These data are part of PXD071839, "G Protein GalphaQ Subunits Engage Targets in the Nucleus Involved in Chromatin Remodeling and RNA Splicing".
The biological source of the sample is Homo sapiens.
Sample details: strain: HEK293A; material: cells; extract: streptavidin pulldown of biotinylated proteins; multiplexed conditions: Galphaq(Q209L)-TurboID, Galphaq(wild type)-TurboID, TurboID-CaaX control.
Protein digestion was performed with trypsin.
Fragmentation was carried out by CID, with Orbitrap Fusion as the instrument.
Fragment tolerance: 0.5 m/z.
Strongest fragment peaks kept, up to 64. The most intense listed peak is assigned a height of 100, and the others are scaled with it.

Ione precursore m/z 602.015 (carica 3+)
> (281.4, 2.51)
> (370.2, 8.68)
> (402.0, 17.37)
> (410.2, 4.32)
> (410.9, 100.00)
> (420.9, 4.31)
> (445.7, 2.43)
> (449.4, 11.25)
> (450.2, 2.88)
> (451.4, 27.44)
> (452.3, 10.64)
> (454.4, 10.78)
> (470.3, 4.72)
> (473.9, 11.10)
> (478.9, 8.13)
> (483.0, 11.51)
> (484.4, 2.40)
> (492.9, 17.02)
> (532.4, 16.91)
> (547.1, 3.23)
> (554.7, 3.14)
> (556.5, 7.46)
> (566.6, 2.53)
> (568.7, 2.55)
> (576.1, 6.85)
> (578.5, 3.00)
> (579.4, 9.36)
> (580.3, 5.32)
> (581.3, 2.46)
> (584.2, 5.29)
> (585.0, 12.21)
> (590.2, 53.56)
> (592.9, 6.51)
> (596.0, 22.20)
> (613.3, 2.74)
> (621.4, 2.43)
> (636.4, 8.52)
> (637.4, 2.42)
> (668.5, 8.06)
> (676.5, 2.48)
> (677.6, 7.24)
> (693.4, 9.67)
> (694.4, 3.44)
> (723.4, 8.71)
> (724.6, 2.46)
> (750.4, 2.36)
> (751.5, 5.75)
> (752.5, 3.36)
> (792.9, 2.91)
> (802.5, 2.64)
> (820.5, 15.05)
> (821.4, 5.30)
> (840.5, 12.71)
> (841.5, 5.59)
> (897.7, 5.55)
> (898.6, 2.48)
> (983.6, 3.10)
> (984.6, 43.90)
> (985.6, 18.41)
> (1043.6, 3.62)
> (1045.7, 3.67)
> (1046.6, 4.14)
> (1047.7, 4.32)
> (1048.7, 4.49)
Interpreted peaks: y5-H2O²⁺ = 402.0 | y5²⁺ = 410.9 | b5²⁺ = 449.4 | y1 = 451.4 | y6²⁺ = 454.4 | y7-H2O²⁺ = 473.9 | y7²⁺ = 483.0 | b6²⁺ = 492.9 | b7-H2O²⁺ = 532.4 | y8²⁺ = 556.5 | y2 = 579.4 | b8²⁺ = 585.0 | p-H2O³⁺ = 596.0 | y3 = 636.4 | y3 M+1 = 637.4 | b10-H2O²⁺ or y10-NH3²⁺ = 668.5 | b3 = 693.4 | b3 M+1 = 694.4 | y4 = 723.4 | y4 M+1 = 724.6 | y5-H2O = 802.5 | y5 = 820.5 | y5 M+1 = 821.4 | b4 = 840.5 | b4 M+1 = 841.5 | b6 = 984.6 | b6 M+1 = 985.6
Potential peptides:
1. [+304.2071]-FQLFGSPSGQK[+304.2071] - 99%
Modified residues: a TMTpro tag on the N-terminus and a TMTpro tag on K11 | Explained intensity: 67% | Bonds covered: 8 of 10 | Source protein: Lactotransferrin (LTF, P02788) | Position in protein: 305-315 | Precursor neutral mass: 1803.023 Da | Residues the ladder does not order: F1-L3